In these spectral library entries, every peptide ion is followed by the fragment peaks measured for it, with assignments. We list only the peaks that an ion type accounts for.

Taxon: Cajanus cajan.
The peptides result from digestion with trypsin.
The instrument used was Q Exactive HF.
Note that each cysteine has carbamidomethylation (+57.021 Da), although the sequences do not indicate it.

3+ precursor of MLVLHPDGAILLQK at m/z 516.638
130.086=66 (y1-NH3)
147.113=194 (y1)
217.137=999 (a2)
242.150=124 (GAI internal)
245.132=168 (b2)
257.161=138 (y2-H2O)
258.145=258 (y2-NH3)
270.109=59 (PDG internal)
275.172=125 (y2)
341.145=143 (PDGA internal)
350.219=416 (VLH internal)
355.233=62 (LLQ internal)
388.255=147 (y3)
454.229=188 (PDGAI internal)
463.303=61 (LVLH internal)
501.339=177 (y4)
567.315=300 (PDGAIL internal)
742.483=199 (y7)
857.510=123 (y8)
954.561=758 (y9)
1047.563=62 (b10)
Confidence: 99%